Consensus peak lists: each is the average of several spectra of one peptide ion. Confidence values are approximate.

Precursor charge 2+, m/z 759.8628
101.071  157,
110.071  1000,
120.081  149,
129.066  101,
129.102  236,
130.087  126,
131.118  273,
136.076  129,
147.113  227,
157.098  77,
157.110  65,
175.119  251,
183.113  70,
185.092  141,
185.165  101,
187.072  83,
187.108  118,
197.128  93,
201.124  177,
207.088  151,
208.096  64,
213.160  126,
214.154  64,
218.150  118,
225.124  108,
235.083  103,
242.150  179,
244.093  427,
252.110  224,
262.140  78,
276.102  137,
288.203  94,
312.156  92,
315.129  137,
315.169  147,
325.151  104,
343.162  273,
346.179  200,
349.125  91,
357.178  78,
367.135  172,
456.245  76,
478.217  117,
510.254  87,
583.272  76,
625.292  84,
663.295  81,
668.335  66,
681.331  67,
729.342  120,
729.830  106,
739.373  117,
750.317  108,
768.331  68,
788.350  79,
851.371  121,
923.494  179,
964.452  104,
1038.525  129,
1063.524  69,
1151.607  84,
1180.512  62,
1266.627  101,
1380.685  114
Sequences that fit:
- HN[Deamidated]DIDAIAFTGSTR 99%
Modifications: deamidation on N2 | Chemical formula: C64H99N19O24 | Monoisotopic mass: 1517.7110 Da | Matched intensity: 25% | Species: Escherichia coli
What each peak is:
101.071  157 n/a,
110.071  1000 imm(H),
120.081  149 imm(F),
129.066  101 n/a,
129.102  236 n/a,
130.087  126 n/a,
131.118  273 n/a,
136.076  129 n/a,
147.113  227 n/a,
157.098  77 n/a,
157.110  65 y1-H2O,
175.119  251 y1,
183.113  70 n/a,
185.092  141 n/a,
185.165  101 n/a,
187.072  83 n/a,
187.108  118 n/a,
197.128  93 n/a,
201.124  177 n/a,
207.088  151 n/a,
208.096  64 n/a,
213.160  126 n/a,
214.154  64 n/a,
218.150  118 n/a,
225.124  108 n/a,
235.083  103 b2-H2O,
242.150  179 n/a,
244.093  427 n/a,
252.110  224 n/a,
262.140  78 n/a,
276.102  137 n/a,
288.203  94 n/a,
312.156  92 n/a,
315.129  137 n/a,
315.169  147 n/a,
325.151  104 n/a,
343.162  273 n/a,
346.179  200 n/a,
349.125  91 n/a,
357.178  78 n/a,
367.135  172 n/a,
456.245  76 n/a,
478.217  117 n/a,
510.254  87 n/a,
583.272  76 n/a,
625.292  84 n/a,
663.295  81 n/a,
668.335  66 y6,
681.331  67 n/a,
729.342  120 n/a,
729.830  106 n/a,
739.373  117 y7,
750.317  108 n/a,
768.331  68 n/a,
788.350  79 n/a,
851.371  121 n/a,
923.494  179 y9,
964.452  104 n/a,
1038.525  129 y10,
1063.524  69 n/a,
1151.607  84 y11,
1180.512  62 n/a,
1266.627  101 y12,
1380.685  114 n/a

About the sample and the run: The biological material was derived from Escherichia coli. Ion dissociation was performed by HCD.